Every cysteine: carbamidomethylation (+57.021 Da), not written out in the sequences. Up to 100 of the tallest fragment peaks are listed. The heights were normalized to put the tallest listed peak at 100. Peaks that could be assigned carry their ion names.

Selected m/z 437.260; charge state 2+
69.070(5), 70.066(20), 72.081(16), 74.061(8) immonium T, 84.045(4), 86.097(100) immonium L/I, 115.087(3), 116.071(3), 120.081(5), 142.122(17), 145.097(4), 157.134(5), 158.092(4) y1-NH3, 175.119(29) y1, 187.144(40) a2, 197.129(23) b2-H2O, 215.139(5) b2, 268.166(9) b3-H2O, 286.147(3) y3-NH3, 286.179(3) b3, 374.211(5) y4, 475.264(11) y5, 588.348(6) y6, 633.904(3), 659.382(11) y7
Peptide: ITALTAGAR
How sure: 99%
Modifications: none
Formula: C37H68N12O12
Calculated mass: 872.5080 Da
Intensity explained: 76%
Bond coverage: 5 of 8
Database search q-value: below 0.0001
Order not fixed by the main ion series: I1-T2, A6-A8

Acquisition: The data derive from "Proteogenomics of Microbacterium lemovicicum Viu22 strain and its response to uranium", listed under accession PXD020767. Species: Microbacterium sp. LEw-1055. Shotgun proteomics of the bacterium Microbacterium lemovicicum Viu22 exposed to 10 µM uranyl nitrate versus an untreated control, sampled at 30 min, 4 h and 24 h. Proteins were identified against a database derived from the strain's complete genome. The proteins had been digested by trypsin. Note that the instrument was Q Exactive HF.